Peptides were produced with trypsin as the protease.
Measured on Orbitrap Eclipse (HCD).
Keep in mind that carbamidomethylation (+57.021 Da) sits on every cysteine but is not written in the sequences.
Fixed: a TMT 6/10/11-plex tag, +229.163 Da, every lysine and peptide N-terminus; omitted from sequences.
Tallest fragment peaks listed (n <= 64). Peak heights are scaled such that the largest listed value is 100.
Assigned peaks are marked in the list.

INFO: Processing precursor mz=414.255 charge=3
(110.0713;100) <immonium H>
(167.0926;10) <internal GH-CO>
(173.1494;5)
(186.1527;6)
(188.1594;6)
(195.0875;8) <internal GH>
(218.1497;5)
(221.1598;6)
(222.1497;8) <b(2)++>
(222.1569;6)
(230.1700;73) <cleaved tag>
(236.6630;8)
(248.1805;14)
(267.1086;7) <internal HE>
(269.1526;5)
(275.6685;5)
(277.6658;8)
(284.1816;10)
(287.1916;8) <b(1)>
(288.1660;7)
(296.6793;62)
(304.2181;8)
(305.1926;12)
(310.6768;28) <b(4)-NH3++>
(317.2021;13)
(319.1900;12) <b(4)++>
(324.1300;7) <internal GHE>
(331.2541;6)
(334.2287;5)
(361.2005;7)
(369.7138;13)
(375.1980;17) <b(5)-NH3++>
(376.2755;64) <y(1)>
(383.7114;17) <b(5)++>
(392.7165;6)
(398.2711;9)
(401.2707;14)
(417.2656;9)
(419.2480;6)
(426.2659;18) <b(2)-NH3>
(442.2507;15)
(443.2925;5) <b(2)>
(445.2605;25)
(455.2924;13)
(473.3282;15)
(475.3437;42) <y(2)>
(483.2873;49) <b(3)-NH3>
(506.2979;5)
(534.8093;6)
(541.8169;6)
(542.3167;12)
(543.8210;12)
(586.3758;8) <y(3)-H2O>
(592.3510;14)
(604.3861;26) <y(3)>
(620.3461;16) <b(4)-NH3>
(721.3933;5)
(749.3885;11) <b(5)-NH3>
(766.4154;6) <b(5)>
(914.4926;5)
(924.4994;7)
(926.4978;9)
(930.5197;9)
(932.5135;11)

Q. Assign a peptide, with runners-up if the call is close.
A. GRGHEVK [confident]